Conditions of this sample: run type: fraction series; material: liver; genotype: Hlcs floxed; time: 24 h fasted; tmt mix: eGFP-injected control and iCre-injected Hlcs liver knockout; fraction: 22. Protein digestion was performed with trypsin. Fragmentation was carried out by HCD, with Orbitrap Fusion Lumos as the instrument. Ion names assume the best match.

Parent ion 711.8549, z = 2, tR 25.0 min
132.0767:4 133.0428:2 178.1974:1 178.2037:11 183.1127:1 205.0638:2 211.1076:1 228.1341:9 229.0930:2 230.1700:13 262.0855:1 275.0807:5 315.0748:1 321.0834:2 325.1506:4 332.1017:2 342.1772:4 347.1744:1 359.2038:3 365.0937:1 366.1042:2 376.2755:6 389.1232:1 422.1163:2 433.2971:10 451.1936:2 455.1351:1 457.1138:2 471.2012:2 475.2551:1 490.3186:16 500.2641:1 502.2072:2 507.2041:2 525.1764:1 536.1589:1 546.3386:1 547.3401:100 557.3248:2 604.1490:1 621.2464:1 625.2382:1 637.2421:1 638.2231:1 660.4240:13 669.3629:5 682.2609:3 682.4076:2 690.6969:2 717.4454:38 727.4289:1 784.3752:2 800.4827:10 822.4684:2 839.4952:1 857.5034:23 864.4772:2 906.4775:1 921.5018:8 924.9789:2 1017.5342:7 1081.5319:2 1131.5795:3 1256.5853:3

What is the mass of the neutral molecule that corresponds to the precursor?
1421.695 Da [(m/z − 1.00728) × 2].

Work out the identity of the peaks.
376.2755 → y1 +K[TMT6plex]
433.2971 → y2 +G
490.3186 → y3 +G
547.3401 → y4 +G
660.4240 → y5 +I
717.4454 → y6 +G
864.4772 → y7 +M[Oxidation]
921.5018 → y8 +G
1081.5319 → y9 +C[Carbamidomethyl]
228.1341 → b2 +LN
342.1772 → b3 +N
502.2072 → b4 +C[Carbamidomethyl]
800.4827 → y7-CH4SO
857.5034 → y8-CH4SO
1017.5342 → y9-CH4SO
1131.5795 → y10-CH4SO
211.1076 → b2-NH3
325.1506 → b3-NH3
205.0638 → internal GM[Oxidation]
229.0930 → internal NN
262.0855 → internal GM[Oxidation]G
275.0807 → internal NC[Carbamidomethyl]
332.1017 → internal NC[Carbamidomethyl]G
365.0937 → internal C[Carbamidomethyl]GM[Oxidation]
389.1232 → internal NNC[Carbamidomethyl]
422.1163 → internal C[Carbamidomethyl]GM[Oxidation]G
133.0428 → immonium C(cam)
230.1700 → intact tag

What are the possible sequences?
{"LNNC[Carbamidomethyl]GM[Oxidation]GIGGGK[TMT6plex]": "99%"}

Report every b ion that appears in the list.
b2, b3 and b4.

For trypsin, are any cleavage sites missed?
Zero missed sites.